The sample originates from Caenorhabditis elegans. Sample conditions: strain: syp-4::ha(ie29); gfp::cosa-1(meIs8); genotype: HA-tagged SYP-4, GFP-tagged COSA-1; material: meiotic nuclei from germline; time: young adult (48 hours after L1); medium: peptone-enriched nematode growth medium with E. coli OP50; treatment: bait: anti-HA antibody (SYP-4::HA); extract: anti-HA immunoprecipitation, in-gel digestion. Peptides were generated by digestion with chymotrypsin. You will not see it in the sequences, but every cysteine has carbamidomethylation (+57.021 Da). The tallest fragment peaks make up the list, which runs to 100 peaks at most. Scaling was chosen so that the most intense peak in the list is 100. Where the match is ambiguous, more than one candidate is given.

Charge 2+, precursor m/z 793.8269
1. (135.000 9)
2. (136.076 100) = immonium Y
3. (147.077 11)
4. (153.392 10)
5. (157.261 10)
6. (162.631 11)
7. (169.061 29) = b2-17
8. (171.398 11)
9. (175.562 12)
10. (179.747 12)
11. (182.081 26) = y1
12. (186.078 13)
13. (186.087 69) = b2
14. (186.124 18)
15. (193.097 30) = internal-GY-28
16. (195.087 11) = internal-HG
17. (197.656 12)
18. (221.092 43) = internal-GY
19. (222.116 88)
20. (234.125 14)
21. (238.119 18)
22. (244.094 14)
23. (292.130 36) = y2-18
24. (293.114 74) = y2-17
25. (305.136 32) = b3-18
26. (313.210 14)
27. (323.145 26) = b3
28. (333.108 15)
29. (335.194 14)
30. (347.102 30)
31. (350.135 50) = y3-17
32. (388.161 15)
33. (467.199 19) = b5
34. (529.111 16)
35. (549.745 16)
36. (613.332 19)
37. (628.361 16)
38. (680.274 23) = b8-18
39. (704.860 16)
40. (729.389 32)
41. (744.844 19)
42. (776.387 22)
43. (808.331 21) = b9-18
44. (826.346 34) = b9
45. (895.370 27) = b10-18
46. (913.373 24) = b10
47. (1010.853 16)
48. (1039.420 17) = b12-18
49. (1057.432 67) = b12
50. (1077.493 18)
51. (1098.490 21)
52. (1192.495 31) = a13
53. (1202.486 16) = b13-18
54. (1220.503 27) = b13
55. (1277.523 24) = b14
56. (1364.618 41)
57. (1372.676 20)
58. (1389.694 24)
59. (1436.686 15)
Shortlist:
#1 GQHGSGSSQSSGYGQY (prob. 0.99)
Mods: none
Monoisotopic mass: 1585.6393 Da
Explained intensity: 56%
Backbone bonds with an ion: 9 of 15
From protein: Filaggrin-2 (FLG2, Q5D862)
Position in protein: 544-559
Protein's organism: Homo sapiens
Order not shown by the fragments: G1-Q2, G4-S5, G6-Q9, S11-G12